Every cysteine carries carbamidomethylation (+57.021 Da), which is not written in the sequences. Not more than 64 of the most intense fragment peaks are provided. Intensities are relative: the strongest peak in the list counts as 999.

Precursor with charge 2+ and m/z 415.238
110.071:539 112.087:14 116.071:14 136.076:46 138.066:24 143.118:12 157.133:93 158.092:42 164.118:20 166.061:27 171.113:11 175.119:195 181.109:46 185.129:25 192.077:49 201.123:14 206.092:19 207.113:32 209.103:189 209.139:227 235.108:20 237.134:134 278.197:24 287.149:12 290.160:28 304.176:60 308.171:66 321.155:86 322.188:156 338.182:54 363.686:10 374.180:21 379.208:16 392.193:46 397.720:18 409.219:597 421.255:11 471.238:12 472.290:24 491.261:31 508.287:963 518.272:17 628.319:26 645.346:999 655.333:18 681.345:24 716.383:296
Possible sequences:
1. IAHSVFR (confidence 99%)
PTMs: none | Molecular formula: C38H60N12O9 | Monoisotopic mass: 828.4606 Da | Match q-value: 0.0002 | Order not shown by the fragments: none
Annotation: y5 645.346, b5 508.287, b4 409.219, imm(H) 110.071, y6 716.383, y1 175.119, internal-AH 209.103, b3 322.188, a2 157.133, b3-H2O 304.176, internal-AH-CO 181.109, y1-NH3 158.092, y4-NH3 491.261, y5-NH3 628.319, b2 185.129, imm(R-NH3) 112.087, internal-HSVF 471.238, y3 421.255

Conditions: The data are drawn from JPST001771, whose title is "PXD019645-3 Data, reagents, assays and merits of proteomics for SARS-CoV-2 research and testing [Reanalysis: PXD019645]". Sample conditions: material: cells. The peptides result from digestion with trypsin. MS instrument: Orbitrap Fusion Lumos.